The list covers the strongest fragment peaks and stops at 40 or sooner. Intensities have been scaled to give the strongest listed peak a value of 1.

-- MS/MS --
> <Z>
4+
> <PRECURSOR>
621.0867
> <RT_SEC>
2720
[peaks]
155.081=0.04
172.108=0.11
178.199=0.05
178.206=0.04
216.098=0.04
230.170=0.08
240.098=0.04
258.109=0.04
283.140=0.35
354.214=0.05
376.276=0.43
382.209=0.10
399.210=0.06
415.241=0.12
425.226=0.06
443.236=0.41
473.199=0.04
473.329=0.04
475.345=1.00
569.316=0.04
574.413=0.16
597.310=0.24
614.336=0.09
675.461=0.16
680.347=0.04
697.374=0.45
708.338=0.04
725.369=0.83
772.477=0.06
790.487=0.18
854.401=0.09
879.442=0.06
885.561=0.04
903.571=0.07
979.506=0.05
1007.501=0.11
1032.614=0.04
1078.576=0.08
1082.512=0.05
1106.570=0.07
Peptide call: RGAGTPGQPGQVSQQELDTVVK(tmt) 99%
Calculated mass: 2480.3186 Da
Explained intensity: 90%
Cleavages seen: 13 of 21
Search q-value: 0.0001
Protein match: Protein ERGIC-53 (Lman1, Q9D0F3)
Measured neutral mass: 2480.318 Da
Order not fixed by the main ion series: R1-T5, P6-G7, P9-G10, S13-Q15
Peaks accounted for: y1 at 376.276, y2 at 475.345, y3 at 574.413, y4 at 675.461, y5 at 790.487, y6 at 903.571, y7 at 1032.614, b5 at 443.236, b7 at 597.310, b8 at 725.369, b10 at 879.442, b11 at 1007.501, b12 at 1106.570, y5-H2O at 772.477, y6-H2O at 885.561, b5-H2O at 425.226, b8-NH3 at 708.338, a5 at 415.241, a7 at 569.316, a8 at 697.374, a11 at 979.506, a12 at 1078.576, internal PG at 155.081, internal SQ at 216.098, internal QE-H2O at 240.098, internal QE at 258.109, internal PGQ at 283.140, internal PGQV at 382.209, internal SQQE at 473.199, intact tag at 230.170

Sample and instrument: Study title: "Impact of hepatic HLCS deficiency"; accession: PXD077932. Source organism: Mus musculus. Conditions of this sample: run type: fraction series; material: liver; genotype: Hlcs floxed; time: 24 h fasted; tmt mix: eGFP-injected control and iCre-injected Hlcs liver knockout; fraction: 8. The peptides result from digestion with trypsin. MS2 spectra: HCD, acquired on Orbitrap Fusion Lumos.